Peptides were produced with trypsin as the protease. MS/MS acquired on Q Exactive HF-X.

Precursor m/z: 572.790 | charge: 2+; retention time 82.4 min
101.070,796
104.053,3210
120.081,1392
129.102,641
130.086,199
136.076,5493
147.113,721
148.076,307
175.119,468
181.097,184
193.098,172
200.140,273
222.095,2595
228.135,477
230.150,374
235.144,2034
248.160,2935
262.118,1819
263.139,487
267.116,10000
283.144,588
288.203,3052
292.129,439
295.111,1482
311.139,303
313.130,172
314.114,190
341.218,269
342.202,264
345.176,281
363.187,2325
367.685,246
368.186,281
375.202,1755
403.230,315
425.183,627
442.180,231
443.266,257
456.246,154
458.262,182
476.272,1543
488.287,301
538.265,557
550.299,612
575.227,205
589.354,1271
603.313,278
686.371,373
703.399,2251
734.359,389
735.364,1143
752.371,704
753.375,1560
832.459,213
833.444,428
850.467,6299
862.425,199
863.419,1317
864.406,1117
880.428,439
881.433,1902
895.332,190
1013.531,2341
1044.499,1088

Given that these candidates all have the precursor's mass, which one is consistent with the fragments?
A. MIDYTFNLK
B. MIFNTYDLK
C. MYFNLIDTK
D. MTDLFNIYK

MYFNLIDTK, candidate C. Per candidate, the matched b and y ions number 2 for A, 3 for B, 10 for C and 2 for D.

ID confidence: 0.99
Assignments: 104.05 imm M, 120.08 imm F, 129.10 y_1-H2O, 130.09 y_1-NH3, 136.08 imm Y, 147.11 y_1, 200.14 int NL-CO, 228.14 int NL, 230.15 y_2-H2O, 248.16 y_2, 262.12 int FN, 267.12 a_2, 283.14 int YF-CO, 295.11 b_2, 311.14 int YF, 341.22 int NLI, 342.20 int LID, 345.18 y_3-H2O, 363.19 y_3, 375.20 int FNL, 425.18 int YFN, 442.18 b_3, 456.25 int NLID, 458.26 y_4-H2O, 476.27 y_4, 488.29 int FNLI, 538.27 int YFNL, 589.35 y_5, 686.37 y_6-NH3, 703.40 y_6, 832.46 y_7-H2O, 833.44 y_7-NH3, 850.47 y_7, 1013.53 y_8